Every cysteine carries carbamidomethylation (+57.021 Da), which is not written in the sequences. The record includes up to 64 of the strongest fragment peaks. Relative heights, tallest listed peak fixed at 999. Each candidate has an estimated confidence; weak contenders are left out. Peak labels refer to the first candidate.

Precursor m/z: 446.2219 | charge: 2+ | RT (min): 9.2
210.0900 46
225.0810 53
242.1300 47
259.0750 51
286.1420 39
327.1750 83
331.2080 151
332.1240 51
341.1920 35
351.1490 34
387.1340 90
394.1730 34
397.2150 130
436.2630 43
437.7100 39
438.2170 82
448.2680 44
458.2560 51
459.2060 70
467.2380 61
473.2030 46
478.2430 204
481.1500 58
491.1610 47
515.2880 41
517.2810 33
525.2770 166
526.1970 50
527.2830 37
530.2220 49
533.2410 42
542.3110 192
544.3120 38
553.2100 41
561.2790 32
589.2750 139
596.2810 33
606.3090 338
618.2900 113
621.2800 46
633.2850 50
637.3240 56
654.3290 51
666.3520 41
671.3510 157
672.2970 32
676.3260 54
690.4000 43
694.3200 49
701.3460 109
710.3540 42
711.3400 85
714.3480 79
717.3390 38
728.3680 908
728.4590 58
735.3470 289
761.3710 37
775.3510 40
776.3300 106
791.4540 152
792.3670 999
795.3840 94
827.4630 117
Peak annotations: 286.1420 is b3; 331.2080 is y3; 437.7100 is prec-NH3++; 478.2430 is y4; 589.2750 is y5-NH3; 606.3090 is y5; 671.3510 is y6-CH4SO; 717.3390 is y6-H2O; 728.3680 is y7-CH4SO; 735.3470 is y6; 775.3510 is y7-NH3; 792.3670 is y7
Likeliest peptide: VGEQM[+15.9949]VGR
ID confidence: very high
Modifications: oxidation on M5
Chemical formula: C35H62N12O13S
Calculated mass: 890.4280 Da
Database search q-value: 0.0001
From protein: ATP synthase subunit alpha (atpA, A5FL34)
Position in protein: 100-107
Neutral mass: 890.429 Da

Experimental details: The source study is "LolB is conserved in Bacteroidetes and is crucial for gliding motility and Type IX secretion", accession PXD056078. Source species: Flavobacterium johnsoniae. Outer membrane fractions of Flavobacterium johnsoniae wild type and lolA1 or lolB1 deletion strains grown in rich CYE medium were compared by label-free proteomics. The aim was to see which outer membrane proteins and lipoproteins, especially gliding and Type IX secretion components, depend on LolA1 and LolB1. Digested with trypsin. The instrument in this experiment was timsTOF Pro.